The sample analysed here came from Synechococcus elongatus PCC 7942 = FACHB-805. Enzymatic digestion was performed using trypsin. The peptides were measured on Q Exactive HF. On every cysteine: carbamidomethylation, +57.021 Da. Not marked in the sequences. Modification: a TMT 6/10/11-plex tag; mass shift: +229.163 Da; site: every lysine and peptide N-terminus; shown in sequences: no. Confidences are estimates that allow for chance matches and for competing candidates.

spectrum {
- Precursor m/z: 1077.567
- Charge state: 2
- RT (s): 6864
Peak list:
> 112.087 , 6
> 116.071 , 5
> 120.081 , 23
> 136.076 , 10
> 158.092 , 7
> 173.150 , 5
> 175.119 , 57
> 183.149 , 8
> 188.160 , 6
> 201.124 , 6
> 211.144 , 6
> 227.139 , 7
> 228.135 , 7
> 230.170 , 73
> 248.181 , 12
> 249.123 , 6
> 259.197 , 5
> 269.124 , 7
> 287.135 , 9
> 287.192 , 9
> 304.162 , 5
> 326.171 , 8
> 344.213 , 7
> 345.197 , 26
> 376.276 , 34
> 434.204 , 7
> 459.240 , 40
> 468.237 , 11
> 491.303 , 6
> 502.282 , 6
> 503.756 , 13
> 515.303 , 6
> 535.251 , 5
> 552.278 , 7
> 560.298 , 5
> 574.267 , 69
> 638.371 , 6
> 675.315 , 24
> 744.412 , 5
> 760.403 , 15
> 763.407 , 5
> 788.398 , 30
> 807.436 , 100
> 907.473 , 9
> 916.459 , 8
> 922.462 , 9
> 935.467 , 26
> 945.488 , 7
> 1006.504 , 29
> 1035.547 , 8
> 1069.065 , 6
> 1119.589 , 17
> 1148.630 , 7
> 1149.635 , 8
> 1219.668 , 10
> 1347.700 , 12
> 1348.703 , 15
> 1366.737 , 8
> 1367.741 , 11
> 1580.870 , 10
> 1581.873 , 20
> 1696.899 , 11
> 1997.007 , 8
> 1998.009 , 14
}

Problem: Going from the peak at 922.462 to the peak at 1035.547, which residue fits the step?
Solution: Subtraction gives 113.085, which matches the residue mass of leucine or isoleucine (L/I) (113.084).

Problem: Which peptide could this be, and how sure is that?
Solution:
1. GGDDTLFALIDGVVTFER | 99%

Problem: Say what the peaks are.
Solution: {"807.44": "y7", "230.17": "whole tag", "574.27": "b4", "175.12": "y1", "459.24": "b3", "788.40": "b6", "1006.50": "b8", "935.47": "b7", "675.32": "b5", "120.08": "imm. F", "1119.59": "b9", "1348.70": "b11 iso1", "760.40": "a6", "1347.70": "b11", "1367.74": "y12 iso1", "1219.67": "y11", "1580.87": "y14", "907.47": "a7", "287.19": "b1", "922.46": "y8", "287.14": "y2-NH3", "1149.64": "y10 iso1", "1366.74": "y12", "1035.55": "y9", "434.20": "y3-NH3", "158.09": "y1-NH3", "1148.63": "y10", "344.21": "b2", "552.28": "y4", "112.09": "imm. R-NH3", "249.12": "internal TF", "201.12": "internal VT", "535.25": "y4-NH3", "259.20": "a1", "304.16": "y2"}

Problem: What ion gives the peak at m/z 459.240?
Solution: m/z: 459.240 | Ion: b3 | Description: the first 3 residues (GGD), charge 1+

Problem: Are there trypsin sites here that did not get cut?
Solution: The peptide contains none.

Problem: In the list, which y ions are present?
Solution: y1, y2, y4, y7, y8, y9, y10, y11, y12 and y14.

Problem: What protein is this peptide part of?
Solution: Large ribosomal subunit protein bL27 (rpmA, Q9Z3H6), residues 54 to 71.